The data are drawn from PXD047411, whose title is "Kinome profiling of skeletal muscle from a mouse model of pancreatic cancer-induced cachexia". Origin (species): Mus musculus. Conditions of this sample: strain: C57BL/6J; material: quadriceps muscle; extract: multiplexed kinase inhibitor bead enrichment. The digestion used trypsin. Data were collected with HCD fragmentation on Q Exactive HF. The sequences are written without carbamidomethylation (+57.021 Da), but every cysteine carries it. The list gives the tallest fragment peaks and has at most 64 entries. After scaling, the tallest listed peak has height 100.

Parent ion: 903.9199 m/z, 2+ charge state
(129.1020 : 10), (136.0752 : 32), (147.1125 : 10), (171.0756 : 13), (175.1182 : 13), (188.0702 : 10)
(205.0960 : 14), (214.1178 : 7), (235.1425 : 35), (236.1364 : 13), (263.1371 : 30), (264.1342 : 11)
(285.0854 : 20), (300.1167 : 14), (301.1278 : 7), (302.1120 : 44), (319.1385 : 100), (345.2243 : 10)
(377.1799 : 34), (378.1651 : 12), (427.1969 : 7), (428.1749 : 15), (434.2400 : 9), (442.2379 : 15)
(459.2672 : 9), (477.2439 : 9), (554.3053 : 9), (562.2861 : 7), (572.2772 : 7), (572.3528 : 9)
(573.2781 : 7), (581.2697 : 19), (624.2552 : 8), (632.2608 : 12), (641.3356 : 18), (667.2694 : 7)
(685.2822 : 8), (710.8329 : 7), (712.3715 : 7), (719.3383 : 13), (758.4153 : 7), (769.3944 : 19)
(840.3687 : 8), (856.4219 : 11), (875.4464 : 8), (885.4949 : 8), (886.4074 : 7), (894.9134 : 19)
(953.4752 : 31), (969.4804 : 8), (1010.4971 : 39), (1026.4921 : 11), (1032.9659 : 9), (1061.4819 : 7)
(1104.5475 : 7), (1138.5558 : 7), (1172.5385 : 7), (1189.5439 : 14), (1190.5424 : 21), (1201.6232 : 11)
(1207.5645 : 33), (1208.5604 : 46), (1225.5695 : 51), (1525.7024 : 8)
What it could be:
* GSPGSPGEQGPSGASGPAGPR | 0.90
Calculated mass: 1805.8293 Da
Mass error: -2.2 ppm
Cleavages seen: 9 of 20
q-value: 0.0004
Protein match: Collagen alpha-1(I) chain (Col1a1, P11087)
Protein positions: 1110-1130
Species: Mus musculus
Cleavage: one end was not made by the enzyme
Order not shown by the fragments: G1-E8, G16-P20
Peak labels: y1 at 175.1182, y6 at 554.3053, y7 at 641.3356, y8 at 712.3715, y9 at 769.3944, y10 at 856.4219, y11 at 953.4752, y11(2+) at 477.2439, y12 at 1010.4971, y13 at 1138.5558, a3 at 214.1178, precursor-18(2+) at 894.9134